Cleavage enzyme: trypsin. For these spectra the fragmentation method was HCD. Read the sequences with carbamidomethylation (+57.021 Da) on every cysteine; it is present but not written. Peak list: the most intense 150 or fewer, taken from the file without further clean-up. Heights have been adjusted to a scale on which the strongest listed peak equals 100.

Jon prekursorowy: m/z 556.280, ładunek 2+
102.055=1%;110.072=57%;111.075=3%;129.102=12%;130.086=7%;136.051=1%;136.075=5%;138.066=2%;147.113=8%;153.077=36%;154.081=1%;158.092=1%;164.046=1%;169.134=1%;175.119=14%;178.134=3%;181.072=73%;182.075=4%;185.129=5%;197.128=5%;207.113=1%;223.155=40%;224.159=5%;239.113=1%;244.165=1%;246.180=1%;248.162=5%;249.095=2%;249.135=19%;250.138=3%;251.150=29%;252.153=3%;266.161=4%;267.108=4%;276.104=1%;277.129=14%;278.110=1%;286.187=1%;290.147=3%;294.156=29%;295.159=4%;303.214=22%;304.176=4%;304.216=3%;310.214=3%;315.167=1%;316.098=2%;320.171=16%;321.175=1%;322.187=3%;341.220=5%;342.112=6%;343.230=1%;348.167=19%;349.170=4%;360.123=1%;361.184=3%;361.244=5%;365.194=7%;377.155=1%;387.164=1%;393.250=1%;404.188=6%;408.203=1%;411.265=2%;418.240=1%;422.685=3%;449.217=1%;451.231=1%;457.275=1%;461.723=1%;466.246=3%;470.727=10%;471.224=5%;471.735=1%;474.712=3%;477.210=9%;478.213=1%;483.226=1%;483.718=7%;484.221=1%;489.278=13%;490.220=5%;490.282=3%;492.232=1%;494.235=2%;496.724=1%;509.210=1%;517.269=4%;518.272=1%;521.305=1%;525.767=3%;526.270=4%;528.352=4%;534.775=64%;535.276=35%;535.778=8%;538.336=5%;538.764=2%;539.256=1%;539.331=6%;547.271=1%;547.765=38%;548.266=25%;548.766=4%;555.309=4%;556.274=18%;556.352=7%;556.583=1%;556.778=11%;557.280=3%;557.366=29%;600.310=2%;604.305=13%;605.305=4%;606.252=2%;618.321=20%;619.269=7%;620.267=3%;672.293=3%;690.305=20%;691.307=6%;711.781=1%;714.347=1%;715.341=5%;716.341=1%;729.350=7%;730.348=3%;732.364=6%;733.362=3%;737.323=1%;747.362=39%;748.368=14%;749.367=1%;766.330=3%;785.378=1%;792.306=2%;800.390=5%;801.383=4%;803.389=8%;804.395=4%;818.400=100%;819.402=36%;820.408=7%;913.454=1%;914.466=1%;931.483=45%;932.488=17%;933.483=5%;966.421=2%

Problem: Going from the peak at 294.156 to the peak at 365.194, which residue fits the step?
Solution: Subtraction gives 71.038, which matches the residue mass of alanine (A) (71.037).

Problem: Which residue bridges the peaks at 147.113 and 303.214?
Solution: A gap of 156.101 fits arginine (R), residue mass 156.101.

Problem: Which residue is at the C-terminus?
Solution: Lysine, written K.

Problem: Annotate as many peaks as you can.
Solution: 147.11 [y1 +K] | 303.21 [y2 +R] | 418.24 [y3 +D] | 489.28 [y4 +A] | 618.32 [y5 +E] | 747.36 [y6 +E] | 818.40 [y7 +A] | 931.48 [y8 +I] | 466.25 [y8²⁺] | 181.07 [b1 +[Carbamyl]-H] | 294.16 [b2 +I] | 365.19 [b3 +A] | 494.24 [b4 +E] | 483.23 [b8²⁺] | 129.10 [y1-H2O] | 130.09 [y1-NH3] | 286.19 [y2-NH3] | 600.31 [y5-H2O] | 729.35 [y6-H2O] | 800.39 [y7-H2O] | 914.47 [y8-NH3] | 474.71 [b8-NH3²⁺] | 153.08 [a1] | 266.16 [a2] | 547.27 [precursor-H2O²⁺] | 547.77 [precursor-NH3²⁺] | 556.27 [precursor²⁺] | 185.13 [int(IA)] | 102.06 [E immonium] | 110.07 [H immonium] | 111.08 [H immonium M+1] | 154.08 [a1 M+1] | 182.08 [b1 M+1] | 295.16 [b2 M+1] | 304.22 [y2 M+1] | 490.28 [y4 M+1] | 548.27 [precursor-NH3²⁺ M+1] | 548.77 [precursor-NH3²⁺ M+2] | 556.78 [precursor²⁺ M+1] | 557.28 [precursor²⁺ M+2] | 730.35 [y6-H2O M+1] | 748.37 [y6 M+1] | 749.37 [y6 M+2] | 819.40 [y7 M+1] | 820.41 [y7 M+2] | 932.49 [y8 M+1] | 933.48 [y8 M+2]

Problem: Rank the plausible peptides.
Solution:
  [Carbamyl]-HIAEEADRK (confident, 99%)

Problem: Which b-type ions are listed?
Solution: b1, b2, b3, b4 and b8.

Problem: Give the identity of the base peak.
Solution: For m/z 818.400, the assignment is y7: the last 7 residues (AEEADRK), charge 1+.